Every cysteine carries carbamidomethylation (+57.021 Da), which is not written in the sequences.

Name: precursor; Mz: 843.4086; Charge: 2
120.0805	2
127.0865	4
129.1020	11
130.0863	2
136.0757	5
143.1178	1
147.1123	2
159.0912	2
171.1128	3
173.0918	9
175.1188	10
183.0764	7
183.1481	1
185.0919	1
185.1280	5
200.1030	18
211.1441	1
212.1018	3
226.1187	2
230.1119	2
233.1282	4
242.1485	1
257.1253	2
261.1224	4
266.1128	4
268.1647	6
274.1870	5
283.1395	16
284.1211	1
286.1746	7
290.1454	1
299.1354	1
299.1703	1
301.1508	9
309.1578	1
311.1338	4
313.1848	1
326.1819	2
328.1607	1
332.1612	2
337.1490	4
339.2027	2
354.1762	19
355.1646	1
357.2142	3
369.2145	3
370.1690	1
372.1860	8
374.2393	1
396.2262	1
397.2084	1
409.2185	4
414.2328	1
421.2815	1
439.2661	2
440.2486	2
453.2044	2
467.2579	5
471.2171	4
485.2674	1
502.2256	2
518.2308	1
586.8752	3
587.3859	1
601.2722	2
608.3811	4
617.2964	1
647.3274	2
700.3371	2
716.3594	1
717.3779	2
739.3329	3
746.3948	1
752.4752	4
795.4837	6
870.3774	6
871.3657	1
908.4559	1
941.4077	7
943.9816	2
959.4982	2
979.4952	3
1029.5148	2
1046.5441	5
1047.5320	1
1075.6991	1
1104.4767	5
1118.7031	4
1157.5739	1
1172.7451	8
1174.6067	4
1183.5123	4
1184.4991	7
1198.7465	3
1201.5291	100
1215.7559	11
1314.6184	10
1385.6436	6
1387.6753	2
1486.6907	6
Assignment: AQTALPYAMNSEFSR (0.90)
Mods: none | Elemental formula: C73H112N20O24S | Monoisotopic mass: 1684.7879 Da | Precursor error: +8.7 ppm | Explained intensity: 66% | Cleavages seen: 10 of 14 | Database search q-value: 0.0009
Annotation:
- 120.0805: imm. F
- 136.0757: imm. Y
- 173.0918: TA internal
- 175.1188: y(1)
- 183.0764: b(2)-NH3
- 183.1481: LP-CO internal
- 185.1280: AL internal
- 200.1030: b(2)
- 211.1441: LP internal
- 212.1018: QT-H2O internal
- 230.1119: QT internal
- 233.1282: PY-CO internal
- 261.1224: PY internal
- 268.1647: TAL-H2O internal
- 283.1395: b(3)-H2O
- 284.1211: b(3)-NH3
- 286.1746: TAL internal
- 301.1508: b(3)
- 332.1612: PYA internal
- 354.1762: b(4)-H2O
- 355.1646: b(4)-NH3
- 372.1860: b(4)
- 409.2185: y(3)
- 414.2328: QTAL internal
- 467.2579: b(5)-H2O
- 471.2171: y(8)++
- 485.2674: b(5)
- 601.2722: y(10)++
- 739.3329: y(6)
- 870.3774: y(7)
- 941.4077: y(8)
- 1104.4767: y(9)
- 1183.5123: y(10)-H2O
- 1184.4991: y(10)-NH3
- 1201.5291: y(10)
- 1314.6184: y(11)
- 1385.6436: y(12)
- 1486.6907: y(13)

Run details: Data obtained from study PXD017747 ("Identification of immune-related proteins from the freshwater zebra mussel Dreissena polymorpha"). Organism: Dreissena polymorpha. Enzyme used for proteolysis: trypsin. Tandem mass spectra were obtained on Q Exactive HF.